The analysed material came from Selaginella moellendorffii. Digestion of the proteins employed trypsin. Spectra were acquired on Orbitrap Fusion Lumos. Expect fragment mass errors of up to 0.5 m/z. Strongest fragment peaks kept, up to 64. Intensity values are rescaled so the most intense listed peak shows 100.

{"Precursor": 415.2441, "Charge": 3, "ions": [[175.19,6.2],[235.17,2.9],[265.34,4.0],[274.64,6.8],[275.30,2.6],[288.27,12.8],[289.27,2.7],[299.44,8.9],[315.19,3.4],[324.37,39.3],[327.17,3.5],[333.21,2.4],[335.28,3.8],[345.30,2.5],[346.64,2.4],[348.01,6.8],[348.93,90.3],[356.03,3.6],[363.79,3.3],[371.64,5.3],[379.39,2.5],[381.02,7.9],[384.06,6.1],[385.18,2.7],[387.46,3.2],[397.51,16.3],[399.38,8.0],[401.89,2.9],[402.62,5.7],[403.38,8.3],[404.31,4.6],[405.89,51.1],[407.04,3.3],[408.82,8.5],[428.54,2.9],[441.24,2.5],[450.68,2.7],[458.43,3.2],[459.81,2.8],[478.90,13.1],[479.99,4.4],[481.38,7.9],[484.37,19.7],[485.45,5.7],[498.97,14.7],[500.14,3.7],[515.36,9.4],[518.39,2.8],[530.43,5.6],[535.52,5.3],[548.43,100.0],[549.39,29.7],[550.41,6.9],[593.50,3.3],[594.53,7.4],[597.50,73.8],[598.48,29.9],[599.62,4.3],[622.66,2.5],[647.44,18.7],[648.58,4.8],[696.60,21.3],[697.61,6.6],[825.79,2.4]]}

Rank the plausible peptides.
1. RVVEIVEMLR (confidence 99%)

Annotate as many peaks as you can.
y1 (175.19) | y2 (288.27) | b5²⁺ (299.44) | y5²⁺ (324.37) | b6²⁺ (348.93) | b8²⁺ (478.90) | b4 (484.37) | b4 isotope (485.45) | y4 (548.43) | y4 isotope (549.39) | b5 (597.50) | b5 isotope (598.48) | y5 (647.44) | y5 isotope (648.58) | b6 (696.60) | b6 isotope (697.61)

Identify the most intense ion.
m/z 548.43: y4, the last 4 residues (EMLR), charge 1+.